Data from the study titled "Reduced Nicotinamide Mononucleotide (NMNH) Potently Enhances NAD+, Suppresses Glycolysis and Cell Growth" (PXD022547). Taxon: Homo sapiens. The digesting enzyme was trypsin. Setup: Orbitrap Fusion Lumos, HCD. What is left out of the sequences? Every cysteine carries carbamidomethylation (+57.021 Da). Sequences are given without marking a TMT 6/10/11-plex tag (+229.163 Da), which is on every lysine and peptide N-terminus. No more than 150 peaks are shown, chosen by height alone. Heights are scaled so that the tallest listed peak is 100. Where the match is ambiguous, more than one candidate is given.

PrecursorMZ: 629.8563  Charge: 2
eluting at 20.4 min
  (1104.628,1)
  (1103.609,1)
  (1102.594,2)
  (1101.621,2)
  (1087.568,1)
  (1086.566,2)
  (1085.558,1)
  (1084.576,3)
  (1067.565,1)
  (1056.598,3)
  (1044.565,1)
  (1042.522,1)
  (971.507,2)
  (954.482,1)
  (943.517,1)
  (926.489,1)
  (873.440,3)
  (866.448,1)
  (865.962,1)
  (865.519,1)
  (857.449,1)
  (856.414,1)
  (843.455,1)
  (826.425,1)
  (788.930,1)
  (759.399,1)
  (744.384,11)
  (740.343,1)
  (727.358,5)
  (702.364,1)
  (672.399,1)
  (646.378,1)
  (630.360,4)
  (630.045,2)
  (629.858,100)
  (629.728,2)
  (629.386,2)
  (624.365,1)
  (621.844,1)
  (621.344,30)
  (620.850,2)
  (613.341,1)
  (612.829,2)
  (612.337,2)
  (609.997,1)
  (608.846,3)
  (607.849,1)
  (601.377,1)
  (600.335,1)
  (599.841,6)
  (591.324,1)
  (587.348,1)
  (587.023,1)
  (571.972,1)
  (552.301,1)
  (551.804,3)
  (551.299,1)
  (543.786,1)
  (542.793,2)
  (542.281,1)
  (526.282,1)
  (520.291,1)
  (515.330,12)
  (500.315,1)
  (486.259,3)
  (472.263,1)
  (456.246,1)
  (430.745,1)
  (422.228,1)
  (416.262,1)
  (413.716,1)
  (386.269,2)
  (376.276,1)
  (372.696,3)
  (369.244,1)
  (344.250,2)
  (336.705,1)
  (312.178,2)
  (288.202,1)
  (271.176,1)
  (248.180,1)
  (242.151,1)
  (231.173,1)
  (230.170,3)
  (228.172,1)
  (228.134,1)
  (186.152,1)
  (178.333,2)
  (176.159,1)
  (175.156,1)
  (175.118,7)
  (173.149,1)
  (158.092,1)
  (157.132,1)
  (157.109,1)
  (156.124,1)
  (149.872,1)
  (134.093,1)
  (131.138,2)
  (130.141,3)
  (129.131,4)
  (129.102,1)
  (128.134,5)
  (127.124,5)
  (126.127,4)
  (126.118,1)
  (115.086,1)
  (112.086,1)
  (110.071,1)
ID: RNEDVQLR, 99%
Calculated monoisotopic mass: 1257.6992 Da; Mass error: -0.9 ppm; Explained intensity: 78%; Termini: one end was not made by the enzyme
Annotation: precursor²⁺ = 629.858 | precursor-NH3²⁺ = 621.344 | y4 = 515.330 | b4 = 744.384 | y1 = 175.118 | reporter ion = 128.134 | reporter ion = 127.124 | b4-NH3 = 727.358 | reporter ion = 126.127 | reporter ion = 129.131 | precursor²⁺ isotope = 630.360 | b4²⁺ = 372.696 | reporter ion = 130.141 | b6²⁺ = 486.259 | y7 = 873.440 | cleaved tag = 230.170 | reporter ion = 131.138 | precursor-H2O²⁺ = 620.850 | b6 = 971.507 | b7²⁺ = 542.793 | b1 = 386.269 | b3-NH3 = 612.337 | y2-NH3 = 271.176 | b6-NH3 = 954.482 | b5 = 843.455 | y1-NH3 = 158.092 | b5-NH3 = 826.425 | y7-NH3 = 856.414 | y6 = 759.399 | a6 = 943.517 | b3-NH3 isotope = 613.341 | precursor-NH3²⁺ isotope = 621.844 | int. VQ = 228.134 | b5²⁺ = 422.228 | b7-NH3 = 1067.565 | cleaved tag isotope = 231.173 | b5-NH3²⁺ = 413.716 | b2 = 500.315 | y3 = 416.262 | y2 = 288.202 | reporter ion = 126.118 | y1-H2O = 157.109 | int. DVQL = 456.246 | int. QL = 242.151 | imm R-NH3 = 112.086